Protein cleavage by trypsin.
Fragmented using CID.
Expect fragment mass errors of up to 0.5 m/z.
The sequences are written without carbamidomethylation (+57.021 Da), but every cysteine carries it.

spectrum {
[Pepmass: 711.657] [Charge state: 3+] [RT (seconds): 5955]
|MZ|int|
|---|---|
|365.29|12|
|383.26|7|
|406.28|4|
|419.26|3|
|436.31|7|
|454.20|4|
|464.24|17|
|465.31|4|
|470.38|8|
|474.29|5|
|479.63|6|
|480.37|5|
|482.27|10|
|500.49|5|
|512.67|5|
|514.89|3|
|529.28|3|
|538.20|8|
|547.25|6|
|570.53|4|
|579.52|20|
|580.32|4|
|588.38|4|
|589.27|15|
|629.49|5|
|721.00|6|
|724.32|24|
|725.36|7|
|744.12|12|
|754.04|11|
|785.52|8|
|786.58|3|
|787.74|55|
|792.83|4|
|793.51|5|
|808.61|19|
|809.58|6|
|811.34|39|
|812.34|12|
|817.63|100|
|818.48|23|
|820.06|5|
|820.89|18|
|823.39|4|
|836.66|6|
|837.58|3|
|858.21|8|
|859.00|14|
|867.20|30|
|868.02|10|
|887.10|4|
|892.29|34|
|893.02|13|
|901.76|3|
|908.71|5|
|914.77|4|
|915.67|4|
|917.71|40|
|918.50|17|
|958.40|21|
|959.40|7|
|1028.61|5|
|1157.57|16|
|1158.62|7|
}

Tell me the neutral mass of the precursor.
2131.949 Da, which is the difference m/z − 1.00728 multiplied by 3.

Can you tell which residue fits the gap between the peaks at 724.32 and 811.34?
Gap 87.02: serine (S), residue mass 87.03.

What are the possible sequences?
  EGLTVFRDQEFSADM[+15.9949]TDR (confident, 99%)

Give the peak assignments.
383.26 b4-H2O, 482.27 b5-H2O, 538.20 y4, 579.52 b10-H2O++, 588.38 b10++, 724.32 y6, 725.36 y6 M+1, 744.12 y12++, 785.52 b7-H2O, 786.58 b7-H2O M+1, 811.34 y7, 812.34 y7 M+1, 817.63 y13++, 867.20 y14++, 917.71 y15++, 958.40 y8, 959.40 y8 M+1, 1157.57 b10-H2O, 1158.62 b10-H2O M+1

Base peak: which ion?
The ion observed at m/z 817.63 is y13++. It represents the last 13 residues (FRDQEFSADMTDR), charge 2+.

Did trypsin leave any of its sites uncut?
1, located after R7.

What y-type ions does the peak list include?
y4, y6, y7, y8, y12, y13, y14 and y15.